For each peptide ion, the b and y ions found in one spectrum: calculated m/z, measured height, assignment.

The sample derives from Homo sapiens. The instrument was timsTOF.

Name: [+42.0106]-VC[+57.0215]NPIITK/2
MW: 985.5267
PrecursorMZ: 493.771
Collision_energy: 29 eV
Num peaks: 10
248.160 12 y2
302.117 61 b2
361.245 18 y3
416.160 33 b3
474.329 12 y4
513.213 33 b4
571.381 36 y5
626.297 26 b5
685.424 100 y6
845.455 50 y7

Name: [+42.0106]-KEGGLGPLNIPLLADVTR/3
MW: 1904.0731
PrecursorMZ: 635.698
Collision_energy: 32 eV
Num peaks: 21
276.167 55 y2
341.182 56 b7(2+)
397.724 64 b8(2+)
414.198 30 b4
442.764 57 y8(2+)
454.745 56 b9(2+)
490.262 43 y4
499.306 73 y9(2+)
511.287 39 b10(2+)
527.282 73 b5
559.814 28 b11(2+)
561.299 28 y5
584.304 59 b6
674.383 54 y6
681.357 43 b7
787.467 54 y7
794.441 33 b8
884.520 100 y8
908.484 43 b9
1021.568 59 b10
1231.704 24 b12

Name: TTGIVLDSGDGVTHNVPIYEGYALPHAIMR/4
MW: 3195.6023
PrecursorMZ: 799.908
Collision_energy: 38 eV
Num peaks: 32
260.124 39 b3
306.159 55 y2
362.700 48 y6(2+)
373.208 74 b4
419.242 23 y7(2+)
472.277 25 b5
490.281 35 y4
536.292 21 y9(2+)
564.803 41 y10(2+)
585.361 33 b6
627.340 53 y5
677.336 28 b14(2+)
700.388 39 b7
710.856 33 y12(2+)
724.392 100 y6
734.357 51 b15(2+)
815.924 40 y14(2+)
837.476 33 y7
888.960 51 b18(2+)
908.513 49 y8
1016.490 20 b11
1035.013 40 b20(2+)
1041.533 59 y18(2+)
1063.524 46 b21(2+)
1071.577 37 y9
1115.558 31 b12
1119.578 77 y20(2+)
1128.598 32 y10
1180.574 27 b23(2+)
1306.632 17 y24(2+)
1412.708 14 y26(2+)
1630.841 14 y14

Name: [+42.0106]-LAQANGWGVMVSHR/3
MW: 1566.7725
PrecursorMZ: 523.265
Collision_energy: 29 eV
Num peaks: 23
315.163 57 y5(2+)
355.198 45 b3
393.208 48 y7(2+)
399.210 44 y3
426.235 47 b4
486.248 47 y8(2+)
498.278 93 y4
514.758 100 y9(2+)
540.278 25 b5
571.780 48 y10(2+)
597.299 42 b6
607.298 53 y11(2+)
629.319 56 y5
671.328 39 y12(2+)
706.846 25 y13(2+)
728.387 48 y6
783.378 36 b7
785.409 56 y7
840.400 18 b8
971.488 54 y8
1028.509 40 y9
1142.552 56 y10
1213.589 35 y11

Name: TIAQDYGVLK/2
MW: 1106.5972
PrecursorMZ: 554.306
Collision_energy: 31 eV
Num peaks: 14
260.197 8 y2
286.176 6 b3
359.265 13 y3
416.287 19 y4
529.262 15 b5
579.350 6 y5
692.325 7 b6
694.377 7 y6
749.346 10 b7
822.436 19 y7
848.415 6 b8
893.473 100 y8
961.499 6 b9
1006.557 7 y9

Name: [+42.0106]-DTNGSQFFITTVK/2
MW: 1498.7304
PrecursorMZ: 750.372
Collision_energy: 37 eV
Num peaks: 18
259.092 49 b2
347.229 51 y3
373.135 87 b3
430.157 32 b4
448.277 100 y4
517.189 39 b5
561.361 27 y5
645.247 40 b6
708.429 84 y6
792.316 21 b7
855.497 31 y7
939.384 32 b8
983.556 36 y8
1052.468 35 b9
1070.588 17 y9
1127.609 65 y10
1153.516 17 b10
1241.652 57 y11

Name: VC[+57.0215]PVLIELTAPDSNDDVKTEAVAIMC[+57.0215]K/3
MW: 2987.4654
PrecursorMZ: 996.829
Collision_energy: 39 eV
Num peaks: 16
260.106 39 b2
456.228 53 b4
569.312 38 b5
682.396 21 b6
811.438 45 b7
924.522 23 b8
946.940 46 y17(2+)
982.459 36 y18(2+)
983.993 50 b18(2+)
1025.570 46 b9
1032.982 76 y19(2+)
1089.525 30 y20(2+)
1154.046 100 y21(2+)
1210.588 35 y22(2+)
1267.130 28 y23(2+)
1365.190 18 y25(2+)

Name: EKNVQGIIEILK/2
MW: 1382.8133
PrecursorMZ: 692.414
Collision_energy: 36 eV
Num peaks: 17
258.145 56 b2
260.197 59 y2
372.188 55 b3
373.281 83 y3
471.256 35 b4
502.324 37 y4
599.315 64 b5
615.408 62 y5
728.492 47 y6
769.420 39 b7
785.513 100 y7
882.504 84 b8
913.572 45 y8
1012.640 77 y9
1124.631 48 b10
1126.683 50 y10
1237.715 73 b11

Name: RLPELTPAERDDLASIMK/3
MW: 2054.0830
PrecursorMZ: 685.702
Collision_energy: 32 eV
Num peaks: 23
278.153 23 y2
355.713 84 b6(2+)
391.237 25 y3
478.269 33 y4
496.288 21 b4
549.307 18 y5
582.330 44 b10(2+)
609.372 28 b5
639.844 49 b11(2+)
662.391 12 y6
673.343 13 y12(2+)
697.357 45 b12(2+)
710.420 18 b6
723.867 37 y13(2+)
753.899 58 b13(2+)
777.417 10 y7
789.418 27 b14(2+)
832.934 100 b15(2+)
889.476 50 b16(2+)
949.998 30 y17(2+)
954.996 31 b17(2+)
1007.552 39 b9
1048.546 19 y9